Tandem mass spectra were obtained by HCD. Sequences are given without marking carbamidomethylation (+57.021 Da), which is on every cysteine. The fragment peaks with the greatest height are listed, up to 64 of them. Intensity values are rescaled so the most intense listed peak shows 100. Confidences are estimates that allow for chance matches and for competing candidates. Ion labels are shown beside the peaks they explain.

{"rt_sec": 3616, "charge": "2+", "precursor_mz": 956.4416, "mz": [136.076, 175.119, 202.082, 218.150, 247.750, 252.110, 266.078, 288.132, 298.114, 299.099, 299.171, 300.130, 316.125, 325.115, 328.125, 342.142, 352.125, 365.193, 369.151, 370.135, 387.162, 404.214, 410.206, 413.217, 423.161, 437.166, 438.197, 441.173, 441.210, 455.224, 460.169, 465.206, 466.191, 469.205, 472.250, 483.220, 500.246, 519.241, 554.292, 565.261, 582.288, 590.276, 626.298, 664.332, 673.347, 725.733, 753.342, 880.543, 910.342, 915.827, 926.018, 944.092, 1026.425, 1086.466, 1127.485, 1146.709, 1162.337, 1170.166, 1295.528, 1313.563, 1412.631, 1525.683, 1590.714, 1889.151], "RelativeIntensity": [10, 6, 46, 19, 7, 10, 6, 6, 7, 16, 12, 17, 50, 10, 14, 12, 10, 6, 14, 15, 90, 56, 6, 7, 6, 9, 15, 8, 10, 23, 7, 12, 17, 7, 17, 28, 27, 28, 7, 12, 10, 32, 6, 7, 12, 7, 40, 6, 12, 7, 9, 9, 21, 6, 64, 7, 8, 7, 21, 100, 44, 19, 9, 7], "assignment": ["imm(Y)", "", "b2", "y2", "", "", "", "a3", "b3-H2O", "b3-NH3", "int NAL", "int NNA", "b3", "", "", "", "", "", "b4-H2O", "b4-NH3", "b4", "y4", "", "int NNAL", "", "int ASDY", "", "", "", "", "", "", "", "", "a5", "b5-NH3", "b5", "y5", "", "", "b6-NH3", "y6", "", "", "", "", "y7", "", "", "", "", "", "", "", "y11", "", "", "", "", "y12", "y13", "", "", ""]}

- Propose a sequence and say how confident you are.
    SNNALVWTASDYADGEAK (very strong, 99%)

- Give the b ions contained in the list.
  b2, b3, b4 and b5.

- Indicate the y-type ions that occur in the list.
  y2, y4, y5, y6, y7, y11, y12 and y13.